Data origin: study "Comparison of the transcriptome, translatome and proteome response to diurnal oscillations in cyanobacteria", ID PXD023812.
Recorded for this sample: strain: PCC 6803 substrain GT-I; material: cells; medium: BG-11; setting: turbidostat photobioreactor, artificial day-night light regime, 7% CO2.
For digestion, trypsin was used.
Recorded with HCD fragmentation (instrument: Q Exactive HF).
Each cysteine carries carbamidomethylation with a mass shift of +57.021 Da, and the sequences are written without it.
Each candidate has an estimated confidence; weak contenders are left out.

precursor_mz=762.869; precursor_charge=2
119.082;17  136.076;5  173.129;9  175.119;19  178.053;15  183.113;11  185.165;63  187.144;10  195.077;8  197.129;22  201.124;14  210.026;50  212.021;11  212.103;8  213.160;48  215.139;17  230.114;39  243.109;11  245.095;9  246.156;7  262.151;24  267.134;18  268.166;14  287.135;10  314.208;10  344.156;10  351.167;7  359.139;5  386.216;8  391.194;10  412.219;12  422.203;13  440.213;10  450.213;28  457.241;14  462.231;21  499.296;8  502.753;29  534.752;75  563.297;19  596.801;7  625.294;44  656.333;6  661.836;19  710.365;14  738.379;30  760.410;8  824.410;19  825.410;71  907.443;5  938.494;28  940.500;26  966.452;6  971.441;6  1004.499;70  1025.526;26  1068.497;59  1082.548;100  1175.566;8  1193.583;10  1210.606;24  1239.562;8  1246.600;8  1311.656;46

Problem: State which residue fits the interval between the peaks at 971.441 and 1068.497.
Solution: The interval measures 97.056 and matches proline (P), residue mass 97.053.

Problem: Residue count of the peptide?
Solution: It has 14 residues.

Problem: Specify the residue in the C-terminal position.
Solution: Arginine, i.e. R.

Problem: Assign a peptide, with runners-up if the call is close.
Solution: {"LTAGNPM(+15.99)NFLGM(+15.99)AR": "firm"}

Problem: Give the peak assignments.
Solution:
* 175.12 = y1
* 187.14 = a2
* 197.13 = b2-18
* 212.10 = internal-TAG-18
* 215.14 = b2
* 230.11 = internal-TAG
* 243.11 = internal-AGN
* 246.16 = y2
* 268.17 = b3-18
* 344.16 = internal-TAGN
* 359.14 = internal-NPM(+15.99)
* 386.22 = y4-64
* 440.21 = b5-17
* 450.21 = y4
* 457.24 = b5
* 499.30 = y5-64
* 502.75 = y9-64(2+)
* 534.75 = y9(2+)
* 563.30 = y5
* 710.37 = y6
* 760.41 = y7-64
* 824.41 = y7
* 907.44 = y8-64
* 971.44 = y8
* 1004.50 = y9-64
* 1068.50 = y9
* 1175.57 = y11-64
* 1239.56 = y11
* 1246.60 = y12-64
Another precursor seems to contribute: LVTQGSLSLYAESR (2+, m/z 762.41): b2 213.16, y2 262.15, b3 314.21, y3 391.19, y4 462.23, y5 625.29, y6 738.38, y7 825.41, y8 938.49, y9 1025.53, y10 1082.55, y11 1210.61, y12 1311.66